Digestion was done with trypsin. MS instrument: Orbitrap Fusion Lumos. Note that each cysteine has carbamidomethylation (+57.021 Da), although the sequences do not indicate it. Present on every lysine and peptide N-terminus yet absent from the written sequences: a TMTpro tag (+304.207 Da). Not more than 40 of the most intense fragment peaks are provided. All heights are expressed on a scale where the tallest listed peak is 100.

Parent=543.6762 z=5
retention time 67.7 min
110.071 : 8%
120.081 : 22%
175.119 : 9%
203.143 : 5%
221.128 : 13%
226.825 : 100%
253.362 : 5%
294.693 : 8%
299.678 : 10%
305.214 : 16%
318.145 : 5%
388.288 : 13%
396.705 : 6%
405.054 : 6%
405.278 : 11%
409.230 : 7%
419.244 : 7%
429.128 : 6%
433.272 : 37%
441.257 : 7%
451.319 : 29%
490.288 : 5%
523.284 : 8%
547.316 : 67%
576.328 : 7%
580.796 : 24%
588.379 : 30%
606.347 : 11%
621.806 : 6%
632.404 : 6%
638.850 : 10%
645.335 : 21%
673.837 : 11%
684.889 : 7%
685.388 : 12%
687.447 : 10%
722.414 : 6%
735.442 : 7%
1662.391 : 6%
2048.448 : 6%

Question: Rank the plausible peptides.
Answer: QNLATFCQTWDDENVHK
P(correct): 99%
Runners-up: -

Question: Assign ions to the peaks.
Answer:
y1 451.32
y2 588.38
y2(2+) 294.69
y3 687.45
y6(2+) 523.28
y7(2+) 580.80
y8(2+) 673.84
b1 433.27
b2 547.32
a1 405.28
a3 632.40
immonium H 110.07
immonium F 120.08
tag ion 305.21

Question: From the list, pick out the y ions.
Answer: y1, y2, y3, y6, y7 and y8.

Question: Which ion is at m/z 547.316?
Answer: At m/z 547.316: b2, corresponding to the first 2 residues (QN), charge 1+.

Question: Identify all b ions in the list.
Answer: b1 and b2.